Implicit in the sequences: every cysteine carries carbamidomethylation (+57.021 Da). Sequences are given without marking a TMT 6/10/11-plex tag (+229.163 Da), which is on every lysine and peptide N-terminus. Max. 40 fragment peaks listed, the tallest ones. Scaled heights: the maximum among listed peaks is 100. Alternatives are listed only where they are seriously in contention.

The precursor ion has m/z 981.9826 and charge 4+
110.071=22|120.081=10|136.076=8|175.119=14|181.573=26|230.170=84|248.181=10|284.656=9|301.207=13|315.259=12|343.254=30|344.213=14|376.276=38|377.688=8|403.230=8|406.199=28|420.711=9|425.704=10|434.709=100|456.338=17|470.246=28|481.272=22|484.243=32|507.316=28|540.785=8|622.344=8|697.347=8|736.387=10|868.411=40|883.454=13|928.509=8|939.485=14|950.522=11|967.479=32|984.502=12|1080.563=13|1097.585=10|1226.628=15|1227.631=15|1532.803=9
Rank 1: NHSEGGGVIVNNTESILM[Oxidation]SYDHVELTFNDMK
Confidence: 99%
Next best: -
Formula: C163[13C]8H268N42[15N]2O57S2 | Calculated mass: 3923.9075 Da | Precursor error: -1.6 ppm | Intensity explained: 76% | Bond coverage: 17 of 30 | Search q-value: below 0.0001 | Protein: WW domain-binding protein 2 (Wbp2, P97765) | Residues the ladder does not order: V10-V23
Matched peaks:
110.071=22 H immonium|120.081=10 F immonium|136.076=8 Y immonium|175.119=14 none|181.573=26 none|230.170=84 whole tag|248.181=10 none|284.656=9 b3++|301.207=13 none|315.259=12 none|343.254=30 none|344.213=14 b1|376.276=38 y1|377.688=8 b5++|403.230=8 none|406.199=28 b6++|420.711=9 none|425.704=10 b7-H2O++|434.709=100 b7++|456.338=17 none|470.246=28 none|481.272=22 b2|484.243=32 b8++|507.316=28 y2|540.785=8 b9++|622.344=8 y3|697.347=8 b4|736.387=10 y4|868.411=40 b7|883.454=13 y5|928.509=8 none|939.485=14 a8|950.522=11 none|967.479=32 b8|984.502=12 y6|1080.563=13 b9|1097.585=10 y7|1226.628=15 y8|1227.631=15 y8 iso1|1532.803=9 none

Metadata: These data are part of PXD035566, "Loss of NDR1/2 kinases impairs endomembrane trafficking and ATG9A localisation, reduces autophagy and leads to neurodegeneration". The specimen is from Mus musculus. The sample: strain: C57BL/6J background; material: hippocampus; time: postnatal day 20; extract: total proteome (phospho-enrichment flow-through), high-pH reversed-phase fraction; tmt mix: 5 control and 5 Ndr1/2 double knockout hippocampi; fraction: high-pH fraction 4. Peptides were generated by digestion with trypsin. Precursors were fragmented using HCD; instrument: Orbitrap Eclipse.